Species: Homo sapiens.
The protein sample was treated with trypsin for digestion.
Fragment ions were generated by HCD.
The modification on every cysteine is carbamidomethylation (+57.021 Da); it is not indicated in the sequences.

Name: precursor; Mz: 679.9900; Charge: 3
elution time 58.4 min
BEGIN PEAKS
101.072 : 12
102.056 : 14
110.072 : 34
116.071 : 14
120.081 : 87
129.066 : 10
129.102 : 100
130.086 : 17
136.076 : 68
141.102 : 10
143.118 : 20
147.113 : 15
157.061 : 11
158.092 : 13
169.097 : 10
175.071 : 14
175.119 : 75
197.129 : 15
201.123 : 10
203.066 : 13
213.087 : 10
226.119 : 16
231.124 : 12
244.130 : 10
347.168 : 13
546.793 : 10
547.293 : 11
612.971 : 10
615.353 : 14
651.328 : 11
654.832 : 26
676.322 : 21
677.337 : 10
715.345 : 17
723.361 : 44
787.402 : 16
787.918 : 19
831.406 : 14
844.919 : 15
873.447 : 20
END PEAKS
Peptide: SDFDKHTDRFLSLEGDR, probability 0.99
Modifications: none
Formula: C87H132N26O31
Calculated monoisotopic mass: 2036.9552 Da
Mass error: -3.4 ppm
Intensity explained: 48%
From protein: Inhibitor of nuclear factor kappa-B kinase-interacting protein (IKBIP, Q70UQ0)
Peak annotations:
BEGIN PEAKS
101.072 : 12 n/a
102.056 : 14 imm. E
110.072 : 34 imm. H
116.071 : 14 n/a
120.081 : 87 imm. F
129.066 : 10 n/a
129.102 : 100 n/a
130.086 : 17 n/a
136.076 : 68 n/a
141.102 : 10 n/a
143.118 : 20 n/a
147.113 : 15 n/a
157.061 : 11 n/a
158.092 : 13 y_1-NH3
169.097 : 10 n/a
175.071 : 14 a_2
175.119 : 75 y_1
197.129 : 15 n/a
201.123 : 10 int(LS)
203.066 : 13 b_2
213.087 : 10 n/a
226.119 : 16 n/a
231.124 : 12 n/a
244.130 : 10 int(DK)
347.168 : 13 y_3
546.793 : 10 y_9^2
547.293 : 11 y_9^2+i
612.971 : 10 n/a
615.353 : 14 n/a
651.328 : 11 n/a
654.832 : 26 y_11^2
676.322 : 21 y_6
677.337 : 10 n/a
715.345 : 17 n/a
723.361 : 44 y_12^2
787.402 : 16 y_13^2
787.918 : 19 n/a
831.406 : 14 n/a
844.919 : 15 y_14^2
873.447 : 20 n/a
END PEAKS